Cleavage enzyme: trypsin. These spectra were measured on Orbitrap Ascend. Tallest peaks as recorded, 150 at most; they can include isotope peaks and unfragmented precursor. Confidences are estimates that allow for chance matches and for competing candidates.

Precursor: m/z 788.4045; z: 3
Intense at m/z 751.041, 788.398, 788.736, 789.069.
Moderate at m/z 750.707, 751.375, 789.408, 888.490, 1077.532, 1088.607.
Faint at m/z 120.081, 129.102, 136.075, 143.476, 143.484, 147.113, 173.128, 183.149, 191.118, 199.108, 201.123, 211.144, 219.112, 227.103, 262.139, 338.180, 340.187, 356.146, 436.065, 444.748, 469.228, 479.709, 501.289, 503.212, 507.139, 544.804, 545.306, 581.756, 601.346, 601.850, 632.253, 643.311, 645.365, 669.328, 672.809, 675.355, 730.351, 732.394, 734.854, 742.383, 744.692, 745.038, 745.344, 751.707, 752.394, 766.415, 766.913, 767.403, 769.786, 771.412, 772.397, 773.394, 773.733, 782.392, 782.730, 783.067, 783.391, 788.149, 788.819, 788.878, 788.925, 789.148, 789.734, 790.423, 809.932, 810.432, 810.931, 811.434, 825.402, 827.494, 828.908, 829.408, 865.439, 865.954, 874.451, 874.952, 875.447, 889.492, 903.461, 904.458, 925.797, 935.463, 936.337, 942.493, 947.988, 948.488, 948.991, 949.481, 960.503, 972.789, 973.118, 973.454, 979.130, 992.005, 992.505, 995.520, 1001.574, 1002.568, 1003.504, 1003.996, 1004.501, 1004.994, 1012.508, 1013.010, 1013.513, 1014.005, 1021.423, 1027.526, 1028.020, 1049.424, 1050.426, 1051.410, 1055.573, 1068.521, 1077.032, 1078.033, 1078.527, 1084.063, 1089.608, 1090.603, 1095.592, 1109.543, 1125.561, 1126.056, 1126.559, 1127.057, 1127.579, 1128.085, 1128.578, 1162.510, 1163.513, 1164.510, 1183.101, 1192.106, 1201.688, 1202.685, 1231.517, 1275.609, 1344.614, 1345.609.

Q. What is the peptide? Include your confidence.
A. IPEEFESC(+57.02)GLLSIVGSRLNDK
P(correct): 0.99
Not ruled out: none close

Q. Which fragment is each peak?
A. 120.081 (immonium F), 129.102 (y1-H2O), 147.113 (y1), 173.128 (LS-CO internal), 183.149 (a2), 199.108 (PE-CO internal), 201.123 (LS internal), 211.144 (b2), 227.103 (PE internal), 262.139 (y2), 340.187 (b3), 356.146 (PEE internal), 444.748 (y8^2), 469.228 (b4), 501.289 (y9^2), 503.212 (PEEF internal), 544.804 (y10^2), 545.306 (y10^2 iso1), 601.346 (y11^2), 601.850 (y11^2 iso1), 632.253 (PEEFE internal), 645.365 (y5), 732.394 (y6), 745.344 (b6), 750.707 (y20^3), 751.041 (y20^3 iso1), 751.375 (y20^3 iso2), 751.707 (y20^3 iso3), 766.415 (y14^2), 766.913 (y14^2 iso1), 771.412 (y7-H2O), 772.397 (y7-NH3), 782.392 (p-H2O^3), 782.730 (p-H2O^3 iso1), 783.067 (p-H2O^3 iso2), 788.398 (p^3), 788.736 (p^3 iso1), 809.932 (y15^2), 810.432 (y15^2 iso1), 810.931 (y15^2 iso2), 811.434 (y15^2 iso3), 865.439 (y16-H2O^2), 874.451 (y16^2), 874.952 (y16^2 iso1), 875.447 (y16^2 iso2), 888.490 (y8), 889.492 (y8 iso1), 947.988 (y17^2), 948.488 (y17^2 iso1), 948.991 (y17^2 iso2), 1001.574 (y9), 1003.504 (y18-H2O^2), 1012.508 (y18^2), 1013.010 (y18^2 iso1), 1013.513 (y18^2 iso2), 1021.423 (a9), 1049.424 (b9), 1050.426 (b9 iso1), 1068.521 (y19-NH3^2), 1077.032 (y19^2), 1077.532 (y19^2 iso1), 1078.033 (y19^2 iso2), 1078.527 (y19^2 iso3), 1088.607 (y10), 1089.608 (y10 iso1), 1090.603 (y10 iso2), 1125.561 (y20^2), 1126.056 (y20^2 iso1), 1126.559 (y20^2 iso2), 1127.057 (y20^2 iso3), 1162.510 (b10), 1163.513 (b10 iso1), 1164.510 (b10 iso2), 1201.688 (y11), 1202.685 (y11 iso1), 1344.614 (b12-H2O), 1345.609 (b12-H2O iso1)